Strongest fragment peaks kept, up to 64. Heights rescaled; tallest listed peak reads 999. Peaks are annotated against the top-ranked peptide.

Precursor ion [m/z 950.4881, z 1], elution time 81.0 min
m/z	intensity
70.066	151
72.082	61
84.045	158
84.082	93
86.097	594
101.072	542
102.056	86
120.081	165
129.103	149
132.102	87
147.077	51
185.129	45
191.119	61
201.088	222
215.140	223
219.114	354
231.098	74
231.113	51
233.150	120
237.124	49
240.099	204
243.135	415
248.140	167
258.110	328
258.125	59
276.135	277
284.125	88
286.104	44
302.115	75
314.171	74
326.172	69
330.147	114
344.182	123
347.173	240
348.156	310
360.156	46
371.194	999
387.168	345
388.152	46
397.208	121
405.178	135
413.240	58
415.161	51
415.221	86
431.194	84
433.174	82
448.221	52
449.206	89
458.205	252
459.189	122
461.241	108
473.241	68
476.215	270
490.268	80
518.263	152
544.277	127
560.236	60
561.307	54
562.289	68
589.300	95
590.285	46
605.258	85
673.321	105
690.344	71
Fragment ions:
84.045  imm E-H2O
86.097  imm L/I
101.072  imm Q
102.056  imm E
120.081  imm F
132.102  y(1)
215.140  a(2)
233.150  y(2)
243.135  b(2)
330.147  internal FAE-H2O
344.182  y(3)-H2O
347.173  internal QFA
348.156  internal FAE
371.194  b(3)
387.168  internal EQF-H2O
405.178  internal EQF
415.221  y(4)-H2O
449.206  internal FAET
476.215  internal EQFA
490.268  a(4)
518.263  b(4)
561.307  a(5)
562.289  y(5)-H2O
589.300  b(5)
690.344  y(6)-H2O
Matches:
1. IEQFAETL 99%
Modified residues: none
Formula: C43H67N9O15
Calculated monoisotopic mass: 949.4757 Da
Error: +5.4 ppm
Matched intensity: 57%
Bonds covered: 6 of 7
Neutral mass: 949.481 Da
Residues the ladder does not order: I1-E2

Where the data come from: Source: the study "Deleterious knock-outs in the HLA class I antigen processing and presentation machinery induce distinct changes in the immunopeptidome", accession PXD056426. The origin of the sample is Homo sapiens. HLA-I complexes immunoprecipitated with cross-linked W6/32 antibody from 10^8 cells, C18 desalting, iRT spike-in; Easy-nLC 1200 with 450 mm C18 column, 120 min gradient, Q Exactive HF-X, DDA Top20 and DIA. Experimental condition: strain: HAP1; material: cultured cells; extract: HLA class I immunopeptides (W6/32 immunoprecipitation). These are peptides measured without any protease digest. Peptides were fragmented with HCD.